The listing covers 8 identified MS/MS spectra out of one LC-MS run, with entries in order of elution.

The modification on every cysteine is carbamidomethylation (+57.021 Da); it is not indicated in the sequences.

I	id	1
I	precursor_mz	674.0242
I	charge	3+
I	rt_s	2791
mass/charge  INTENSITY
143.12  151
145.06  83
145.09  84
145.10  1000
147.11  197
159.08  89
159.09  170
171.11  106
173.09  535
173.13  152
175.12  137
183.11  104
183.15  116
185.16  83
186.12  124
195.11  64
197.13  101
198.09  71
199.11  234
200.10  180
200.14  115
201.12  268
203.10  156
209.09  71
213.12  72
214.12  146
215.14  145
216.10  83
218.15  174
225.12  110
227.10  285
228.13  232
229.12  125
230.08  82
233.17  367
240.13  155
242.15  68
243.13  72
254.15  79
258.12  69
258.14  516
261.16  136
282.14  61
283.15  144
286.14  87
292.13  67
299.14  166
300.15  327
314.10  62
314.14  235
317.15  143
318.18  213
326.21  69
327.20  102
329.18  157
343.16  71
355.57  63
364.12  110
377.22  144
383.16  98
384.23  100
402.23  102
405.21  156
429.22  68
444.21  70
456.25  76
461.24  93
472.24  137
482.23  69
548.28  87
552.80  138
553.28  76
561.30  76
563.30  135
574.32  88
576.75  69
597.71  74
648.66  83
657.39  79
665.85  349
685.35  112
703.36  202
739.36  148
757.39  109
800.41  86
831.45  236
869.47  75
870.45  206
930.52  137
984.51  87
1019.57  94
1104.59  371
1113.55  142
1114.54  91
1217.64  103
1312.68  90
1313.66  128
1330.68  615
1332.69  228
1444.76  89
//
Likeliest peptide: TASGIFLPESSVKELNEAK - secure
Protein's organism: Madurella mycetomatis
Ions assigned: a2+ at 145.10; y1+ at 147.11; b2+ at 173.09; y2-H2O+ at 200.14; y2-NH3+ at 201.12; y2+ at 218.15; internal SGI-H2O at 240.13; internal SGI at 258.14; b4-H2O+ at 299.14; internal PES at 314.14; b4+ at 317.15; internal GIF at 318.18; y3-H2O+ at 329.18; internal SSVK at 402.23; internal SGIF at 405.21; y4-NH3+ at 444.21; y4+ at 461.24; y10++ at 552.80; y5+ at 574.32; y12++ at 665.85; y6-H2O+ at 685.35; y6+ at 703.36; y7+ at 831.45; y8+ at 930.52; y10+ at 1104.59; y12-H2O+ at 1312.68; y12-NH3+ at 1313.66; y12+ at 1330.68

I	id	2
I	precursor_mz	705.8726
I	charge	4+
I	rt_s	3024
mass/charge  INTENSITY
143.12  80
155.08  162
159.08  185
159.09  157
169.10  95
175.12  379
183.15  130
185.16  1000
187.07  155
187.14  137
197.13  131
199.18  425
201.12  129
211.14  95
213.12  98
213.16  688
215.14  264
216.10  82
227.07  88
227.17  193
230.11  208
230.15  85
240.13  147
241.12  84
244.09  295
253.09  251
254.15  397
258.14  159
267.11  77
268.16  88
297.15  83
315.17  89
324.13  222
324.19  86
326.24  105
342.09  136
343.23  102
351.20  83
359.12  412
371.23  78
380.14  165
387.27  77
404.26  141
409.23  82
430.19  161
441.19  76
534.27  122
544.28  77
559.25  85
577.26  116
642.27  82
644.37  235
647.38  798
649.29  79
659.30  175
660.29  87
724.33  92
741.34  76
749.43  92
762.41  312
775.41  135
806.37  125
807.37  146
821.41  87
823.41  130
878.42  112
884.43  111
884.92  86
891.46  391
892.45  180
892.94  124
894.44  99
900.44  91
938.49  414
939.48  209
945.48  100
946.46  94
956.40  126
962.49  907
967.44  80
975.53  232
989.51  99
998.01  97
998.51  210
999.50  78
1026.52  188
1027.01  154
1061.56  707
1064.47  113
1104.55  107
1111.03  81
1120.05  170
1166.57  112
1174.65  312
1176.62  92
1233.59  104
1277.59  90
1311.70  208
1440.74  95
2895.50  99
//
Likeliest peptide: VILTGVGEGPLNTEEHLVAEDGSVTKR - secure
Protein's organism: Madurella mycetomatis
Ions assigned: y1+ at 175.12; a2+ at 185.16; b2+ at 213.16; internal TGV-H2O at 240.13; internal GEG at 244.09; internal TGV at 258.14; internal GPL at 268.16; internal TGVG at 315.17; y6++ at 324.19; b3+ at 326.24; internal LTGV at 371.23; y3+ at 404.26; y6+ at 647.38; y7+ at 762.41; y16-NH3++ at 884.43; y8+ at 891.46; y16++ at 892.94; y9-NH3+ at 945.48; y9+ at 962.49; y18-NH3++ at 989.51; y18++ at 998.01; y18++ isotope at 998.51; y19++ at 1026.52; y10+ at 1061.56; y21-NH3++ at 1111.03; y11+ at 1174.65; y12+ at 1311.70; y13+ at 1440.74

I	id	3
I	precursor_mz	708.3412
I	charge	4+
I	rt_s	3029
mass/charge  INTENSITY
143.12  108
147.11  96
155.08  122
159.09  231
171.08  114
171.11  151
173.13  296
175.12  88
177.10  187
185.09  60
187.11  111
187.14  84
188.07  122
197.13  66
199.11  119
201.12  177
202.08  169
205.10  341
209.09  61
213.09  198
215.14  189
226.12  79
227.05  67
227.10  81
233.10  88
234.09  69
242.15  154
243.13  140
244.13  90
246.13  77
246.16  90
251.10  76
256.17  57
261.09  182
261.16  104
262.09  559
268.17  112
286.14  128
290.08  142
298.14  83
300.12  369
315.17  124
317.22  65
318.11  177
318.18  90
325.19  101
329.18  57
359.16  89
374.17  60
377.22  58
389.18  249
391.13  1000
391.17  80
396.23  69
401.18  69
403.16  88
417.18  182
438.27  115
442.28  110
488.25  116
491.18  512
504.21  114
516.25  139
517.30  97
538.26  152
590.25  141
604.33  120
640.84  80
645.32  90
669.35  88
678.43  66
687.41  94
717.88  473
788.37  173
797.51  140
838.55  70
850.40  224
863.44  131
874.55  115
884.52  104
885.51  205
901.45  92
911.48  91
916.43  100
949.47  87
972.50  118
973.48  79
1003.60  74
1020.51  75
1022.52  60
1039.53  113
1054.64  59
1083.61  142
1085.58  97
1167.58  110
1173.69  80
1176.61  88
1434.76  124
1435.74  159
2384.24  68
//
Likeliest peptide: MEGVVPDYDVSGFPGLQQHREEVNK - secure
Protein's organism: Madurella mycetomatis
Ions assigned: y1+ at 147.11; a2+ at 233.10; y2-NH3+ at 244.13; b2+ at 261.09; y2+ at 261.16; b3+ at 318.11; a4+ at 389.18; b4+ at 417.18; a5+ at 488.25; b5+ at 516.25; y10++ at 640.84; y11++ at 669.35; y12++ at 717.88; y15++ at 863.44; y7+ at 911.48; y8+ at 1039.53; y9+ at 1167.58; y12+ at 1434.76
Probable co-eluting peptide: TVEVKDDEWAVDMSAEAVK, charge 3, m/z 708.00; its peaks: b2+ at 201.12; y3+ at 317.22; y5+ at 517.30; y6+ at 604.33; y8+ at 850.40; b8+ at 916.43; y9+ at 949.47; y10+ at 1020.51

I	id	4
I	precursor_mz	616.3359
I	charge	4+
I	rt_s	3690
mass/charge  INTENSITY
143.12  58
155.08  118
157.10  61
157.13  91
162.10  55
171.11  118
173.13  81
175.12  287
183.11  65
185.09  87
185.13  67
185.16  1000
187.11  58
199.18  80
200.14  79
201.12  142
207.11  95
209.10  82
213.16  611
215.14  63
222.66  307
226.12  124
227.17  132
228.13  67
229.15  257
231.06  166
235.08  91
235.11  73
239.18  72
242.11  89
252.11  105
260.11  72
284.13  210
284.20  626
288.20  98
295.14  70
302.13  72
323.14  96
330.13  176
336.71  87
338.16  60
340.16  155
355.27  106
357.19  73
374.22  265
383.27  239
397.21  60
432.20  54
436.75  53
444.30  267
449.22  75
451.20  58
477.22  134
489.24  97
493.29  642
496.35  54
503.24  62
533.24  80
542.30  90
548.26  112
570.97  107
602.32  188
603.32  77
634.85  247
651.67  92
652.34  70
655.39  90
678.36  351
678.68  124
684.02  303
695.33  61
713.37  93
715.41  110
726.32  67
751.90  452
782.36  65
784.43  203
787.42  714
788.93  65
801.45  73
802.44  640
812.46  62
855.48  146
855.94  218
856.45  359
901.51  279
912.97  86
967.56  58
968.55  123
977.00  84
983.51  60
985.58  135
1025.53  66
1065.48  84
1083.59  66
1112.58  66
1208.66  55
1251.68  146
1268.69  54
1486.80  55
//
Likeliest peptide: IVLSPGANHAFSPADLAELDRLR - secure
Protein's organism: Madurella mycetomatis
Ions assigned: internal PG at 155.08; internal SP-CO at 157.10; internal LA-CO at 157.13; internal LS-CO at 173.13; y1+ at 175.12; internal LS-H2O at 183.11; internal SP at 185.09; internal LA at 185.13; a2+ at 185.16; internal LS at 201.12; internal FS-CO at 207.11; internal HA at 209.10; b2+ at 213.16; y3++ at 222.66; internal PGA at 226.12; internal FS at 235.11; internal SPG at 242.11; internal NH at 252.11; internal PAD at 284.13; y2+ at 288.20; y5++ at 336.71; internal PGAN at 340.16; internal PADL at 397.21; y7++ at 436.75; y3+ at 444.30; internal PGANH at 477.22; y8++ at 493.29; y4-NH3+ at 542.30; internal PGANHA at 548.26; y15+++ at 570.97; y11++ at 634.85; y18+++ at 651.67; y5-NH3+ at 655.39; y12++ at 678.36; y19+++ at 684.02; y13++ at 751.90; y6-NH3+ at 784.43; y14++ at 787.42; y6+ at 801.45; y7-NH3+ at 855.48; y15++ at 855.94; y16++ at 912.97; y8-H2O+ at 967.56; y8-NH3+ at 968.55; y18++ at 977.00; y8+ at 985.58; y19++ at 1025.53; y9-NH3+ at 1083.59; y11-NH3+ at 1251.68; y11+ at 1268.69

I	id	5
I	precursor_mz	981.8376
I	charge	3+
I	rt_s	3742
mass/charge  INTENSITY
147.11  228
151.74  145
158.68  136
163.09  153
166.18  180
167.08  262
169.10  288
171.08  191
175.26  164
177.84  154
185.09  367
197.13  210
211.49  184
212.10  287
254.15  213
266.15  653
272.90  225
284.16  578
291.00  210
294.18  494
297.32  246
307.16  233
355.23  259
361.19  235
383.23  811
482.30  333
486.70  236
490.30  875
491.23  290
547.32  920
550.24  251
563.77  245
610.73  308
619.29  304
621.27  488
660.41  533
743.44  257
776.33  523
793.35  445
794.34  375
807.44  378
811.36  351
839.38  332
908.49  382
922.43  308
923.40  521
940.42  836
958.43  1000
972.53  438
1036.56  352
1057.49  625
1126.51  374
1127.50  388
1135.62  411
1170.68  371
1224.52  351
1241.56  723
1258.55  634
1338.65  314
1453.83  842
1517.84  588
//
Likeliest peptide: QLHEESSFVSNPAPSVVVQTM(+15.99)IGPVFK - secure
Protein's organism: Madurella mycetomatis
Ions assigned: y1+ at 147.11; internal PS-H2O at 167.08; internal PA at 169.10; internal PS at 185.09; y3++ at 197.13; internal NP at 212.10; internal GPV at 254.15; internal PAP at 266.15; internal PSV at 284.16; y2+ at 294.18; b3-H2O+ at 361.19; internal PSVV at 383.23; internal PSVVV at 482.30; y4+ at 490.30; b4-NH3+ at 491.23; y5+ at 547.32; b10-H2O++ at 563.77; b5-H2O+ at 619.29; b11-NH3++ at 621.27; y6+ at 660.41; b7-H2O+ at 793.35; y7+ at 807.44; b7+ at 811.36; y8+ at 908.49; b8-H2O+ at 940.42; b8+ at 958.43; y9+ at 1036.56; b9+ at 1057.49; b10-H2O+ at 1126.51; b10-NH3+ at 1127.50; y10+ at 1135.62; b11-NH3+ at 1241.56; y14+ at 1517.84

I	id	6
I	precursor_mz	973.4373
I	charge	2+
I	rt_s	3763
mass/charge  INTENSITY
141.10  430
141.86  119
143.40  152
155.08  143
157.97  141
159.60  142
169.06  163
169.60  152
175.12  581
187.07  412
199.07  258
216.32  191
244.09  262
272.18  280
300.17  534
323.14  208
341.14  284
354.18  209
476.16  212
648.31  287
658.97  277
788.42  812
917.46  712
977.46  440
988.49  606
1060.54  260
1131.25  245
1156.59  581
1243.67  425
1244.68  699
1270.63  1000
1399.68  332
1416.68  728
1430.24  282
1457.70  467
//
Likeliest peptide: SSEGEGEGGPAAEGWLAWR - probable
Protein's organism: Madurella mycetomatis
Ions assigned: y1+ at 175.12; internal GEG at 244.09; internal EGGP at 341.14; y6+ at 788.42; y7+ at 917.46; y8+ at 988.49; y10+ at 1156.59; y12+ at 1270.63; y13+ at 1399.68

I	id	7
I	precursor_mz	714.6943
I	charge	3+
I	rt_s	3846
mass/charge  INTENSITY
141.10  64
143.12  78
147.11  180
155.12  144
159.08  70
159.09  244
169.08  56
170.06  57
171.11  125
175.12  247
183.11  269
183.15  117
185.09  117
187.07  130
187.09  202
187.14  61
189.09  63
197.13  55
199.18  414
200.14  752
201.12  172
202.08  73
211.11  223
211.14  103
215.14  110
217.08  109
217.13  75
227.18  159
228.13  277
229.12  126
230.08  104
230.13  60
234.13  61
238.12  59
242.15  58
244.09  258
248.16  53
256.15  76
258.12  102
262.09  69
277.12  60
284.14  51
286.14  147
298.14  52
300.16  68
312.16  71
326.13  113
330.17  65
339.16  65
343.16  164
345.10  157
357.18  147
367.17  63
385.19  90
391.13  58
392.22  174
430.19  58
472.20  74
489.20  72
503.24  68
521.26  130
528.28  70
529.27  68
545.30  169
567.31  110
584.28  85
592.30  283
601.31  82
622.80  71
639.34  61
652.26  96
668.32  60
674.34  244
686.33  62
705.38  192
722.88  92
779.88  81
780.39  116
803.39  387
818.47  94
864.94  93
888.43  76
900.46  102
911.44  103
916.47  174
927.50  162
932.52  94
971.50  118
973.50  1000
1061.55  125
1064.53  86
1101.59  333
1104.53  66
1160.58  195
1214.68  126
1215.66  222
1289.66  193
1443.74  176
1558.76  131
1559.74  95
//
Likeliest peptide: NLDAGLDGGDLKGIEEQLER - secure
Protein's organism: Madurella mycetomatis
Ions assigned: y1+ at 175.12; a2+ at 200.14; b2-NH3+ at 211.11; b2+ at 228.13; internal DGG at 230.08; internal AGL at 242.15; internal DAG at 244.09; internal GLD at 286.14; internal LDA at 300.16; b3-NH3+ at 326.13; b3+ at 343.16; internal DGGD at 345.10; internal LDAG at 357.18; y4-NH3+ at 528.28; y4+ at 545.30; y5+ at 674.34; y14++ at 779.88; y6+ at 803.39; y16++ at 864.94; y17++ at 900.46; b18-NH3++ at 911.44; y7+ at 916.47; y8+ at 973.50; y9+ at 1101.59; y10+ at 1214.68; y13+ at 1443.74; y14+ at 1558.76

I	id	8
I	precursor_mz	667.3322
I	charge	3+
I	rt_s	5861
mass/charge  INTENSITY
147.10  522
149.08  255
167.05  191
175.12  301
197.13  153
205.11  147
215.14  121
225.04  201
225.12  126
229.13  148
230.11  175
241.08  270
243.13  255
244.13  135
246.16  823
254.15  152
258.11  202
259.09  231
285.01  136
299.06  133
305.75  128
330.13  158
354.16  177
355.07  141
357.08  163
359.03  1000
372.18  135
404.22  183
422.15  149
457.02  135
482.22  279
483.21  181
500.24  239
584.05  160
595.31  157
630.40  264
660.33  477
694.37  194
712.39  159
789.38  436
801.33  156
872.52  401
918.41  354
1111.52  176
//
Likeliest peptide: QLEELVQELEEGLEDAR - probable
Protein's organism: Madurella mycetomatis
Ions assigned: y1+ at 175.12; b2-NH3+ at 225.12; y2-NH3+ at 229.13; y2+ at 246.16; b3-NH3+ at 354.16; internal LEE at 372.18; b4-H2O+ at 482.22; b4-NH3+ at 483.21; b4+ at 500.24; b5-H2O+ at 595.31; y6+ at 660.33; b6-H2O+ at 694.37; b6+ at 712.39; y7+ at 789.38; y8+ at 918.41

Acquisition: Species sampled: Madurella mycetomatis. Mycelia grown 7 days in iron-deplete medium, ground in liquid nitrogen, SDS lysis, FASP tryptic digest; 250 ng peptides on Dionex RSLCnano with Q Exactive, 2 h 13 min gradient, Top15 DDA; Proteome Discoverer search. Recorded for this sample: strain: MM55; material: mycelia; treatment: iron limitation; time: 7 days; medium: iron-deplete yeast nitrogen base with glucose and glutamine, pH 6.5; extract: SDS lysate, FASP tryptic digest. The protease used was trypsin. Peptides were fragmented with HCD and the spectra were recorded on Q Exactive.